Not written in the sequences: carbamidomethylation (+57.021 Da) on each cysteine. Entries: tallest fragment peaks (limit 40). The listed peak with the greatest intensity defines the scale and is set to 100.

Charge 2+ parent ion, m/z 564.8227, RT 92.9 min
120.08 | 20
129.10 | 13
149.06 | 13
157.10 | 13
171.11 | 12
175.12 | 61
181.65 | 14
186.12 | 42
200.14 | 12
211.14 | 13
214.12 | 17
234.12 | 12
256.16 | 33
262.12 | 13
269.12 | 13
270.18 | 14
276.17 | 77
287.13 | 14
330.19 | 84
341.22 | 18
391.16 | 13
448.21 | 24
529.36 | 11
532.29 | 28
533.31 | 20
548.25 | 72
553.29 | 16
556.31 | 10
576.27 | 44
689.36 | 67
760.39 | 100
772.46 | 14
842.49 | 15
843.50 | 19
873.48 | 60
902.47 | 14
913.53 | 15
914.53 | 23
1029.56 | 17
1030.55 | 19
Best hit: VGVLALQGDTR - secure
Modifications: none
Molecular formula: C48H85N15O16
Calculated mass: 1127.6299 Da
Error: +0.9 ppm
Cleavages seen: 9 of 10
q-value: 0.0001
Protein match: Pyridoxal 5'-phosphate synthase subunit PdxT (pdxT, P9WII7)
Protein's organism: Mycobacterium tuberculosis
Neutral mass: 1127.631 Da
Order taken from the database: G8-D9
Assigned peaks:
129.10,a2+
157.10,b2+
175.12,y1+
256.16,b3+
270.18,int. GVL
276.17,y2+
341.22,int. GVLA
448.21,y4+
556.31,parent-NH3++
576.27,y5+
689.36,y6+
760.39,y7+
873.48,y8+
1029.56,y10+

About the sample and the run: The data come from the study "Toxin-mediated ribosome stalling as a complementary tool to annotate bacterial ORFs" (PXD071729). Origin (species): Mycobacterium tuberculosis H37Rv. The protease here was trypsin. Measured on Orbitrap Eclipse.